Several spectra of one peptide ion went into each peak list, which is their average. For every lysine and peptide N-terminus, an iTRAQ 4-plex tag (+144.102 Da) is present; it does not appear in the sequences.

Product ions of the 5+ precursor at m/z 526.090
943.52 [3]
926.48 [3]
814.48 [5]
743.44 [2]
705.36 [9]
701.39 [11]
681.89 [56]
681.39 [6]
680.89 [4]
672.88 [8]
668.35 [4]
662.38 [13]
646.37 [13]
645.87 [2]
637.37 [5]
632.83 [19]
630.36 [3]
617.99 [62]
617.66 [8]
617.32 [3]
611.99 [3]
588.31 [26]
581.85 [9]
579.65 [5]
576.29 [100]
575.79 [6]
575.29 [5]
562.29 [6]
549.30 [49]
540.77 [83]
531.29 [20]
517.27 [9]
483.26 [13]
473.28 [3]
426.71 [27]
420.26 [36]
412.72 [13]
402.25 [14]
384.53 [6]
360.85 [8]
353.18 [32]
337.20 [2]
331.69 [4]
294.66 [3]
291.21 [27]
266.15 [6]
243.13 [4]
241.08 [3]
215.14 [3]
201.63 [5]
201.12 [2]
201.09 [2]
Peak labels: 201.09 -> int(AE); 201.63 -> y2-H2O 2+; 215.14 -> int(LE-CO); 243.13 -> int(LE); 266.15 -> y3-H2O 2+; 291.21 -> y1; 331.69 -> y4 2+; 353.18 -> b5 2+; 360.85 -> b8 3+; 384.53 -> b9 3+; 402.25 -> y2-H2O; 420.26 -> y2; 426.71 -> b6 2+; 473.28 -> int(AEK); 483.26 -> b7 2+; 517.27 -> int(EKD); 531.29 -> y3-H2O; 540.77 -> b8 2+; 549.30 -> y3; 576.29 -> b9 2+; 579.65 -> b13 3+; 581.85 -> y7 2+; 588.31 -> int(AEKD); 617.99 -> b14 3+; 630.36 -> int(EKDI); 632.83 -> b10 2+; 637.37 -> y8-H2O 2+; 646.37 -> y8 2+; 662.38 -> y4; 668.35 -> b11 2+; 672.88 -> y9-H2O 2+; 681.89 -> y9 2+; 705.36 -> b5; 926.48 -> b14 2+
Plausible peptides:
- QHSAHFLDAIAEKDILEEK [0.99]
Modified residues: only the fixed ones
Share of listed intensity explained: 89%
Cleavages seen: 14 of 18
Protein: High molecular weight rhoptry protein 3 (RhopH3, Q8I395)
Protein's organism: Plasmodium falciparum

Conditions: Origin (species): Plasmodium falciparum. The fragments were produced by HCD.